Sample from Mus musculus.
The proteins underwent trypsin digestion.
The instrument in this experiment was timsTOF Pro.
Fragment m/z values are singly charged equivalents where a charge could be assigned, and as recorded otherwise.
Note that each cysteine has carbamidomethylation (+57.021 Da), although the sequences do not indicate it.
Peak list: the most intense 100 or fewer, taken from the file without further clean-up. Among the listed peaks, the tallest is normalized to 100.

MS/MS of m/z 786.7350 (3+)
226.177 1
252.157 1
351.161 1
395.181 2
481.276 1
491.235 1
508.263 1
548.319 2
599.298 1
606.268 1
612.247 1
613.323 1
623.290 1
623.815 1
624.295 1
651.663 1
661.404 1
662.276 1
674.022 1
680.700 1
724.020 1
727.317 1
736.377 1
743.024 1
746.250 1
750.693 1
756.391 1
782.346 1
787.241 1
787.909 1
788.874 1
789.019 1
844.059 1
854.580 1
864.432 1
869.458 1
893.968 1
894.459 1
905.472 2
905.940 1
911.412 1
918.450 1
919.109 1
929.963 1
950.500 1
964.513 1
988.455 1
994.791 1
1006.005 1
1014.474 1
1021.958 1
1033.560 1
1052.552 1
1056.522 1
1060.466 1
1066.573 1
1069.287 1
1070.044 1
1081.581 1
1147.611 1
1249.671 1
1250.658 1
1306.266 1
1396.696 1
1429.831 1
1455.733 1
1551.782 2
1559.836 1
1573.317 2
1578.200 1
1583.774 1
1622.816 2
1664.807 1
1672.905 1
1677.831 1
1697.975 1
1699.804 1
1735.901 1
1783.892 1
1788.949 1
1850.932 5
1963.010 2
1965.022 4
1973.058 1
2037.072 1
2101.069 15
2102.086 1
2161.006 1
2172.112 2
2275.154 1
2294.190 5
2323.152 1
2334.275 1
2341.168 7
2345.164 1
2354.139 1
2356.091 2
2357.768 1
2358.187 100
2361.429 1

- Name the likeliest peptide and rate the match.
  #1 WAHLDIAGVM[+15.9949]TNKDEIPYLR: very strong

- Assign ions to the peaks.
  precursor (2358.187), y(18) (2101.069), y(16) (1850.932), y(4) (548.319), b(3) (395.181), y(19) (2172.112), y(14) (1622.816), y(13) (1551.782), y(7) (905.472), y(15) (1735.901), b(6) (736.377), y(8) (1033.560), y(18) 13C (2102.086), b(4) (508.263), y(18)-CH4SO (2037.072), b(8) (864.432), y(9) (1147.611), b(16) 2+ (905.940), b(5) (623.290), y(5) (661.404)

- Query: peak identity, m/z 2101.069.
  The ion y(18) gives the peak at m/z 2101.069; it corresponds to the last 18 residues (HLDIAGVMTNKDEIPYLR), charge 1+.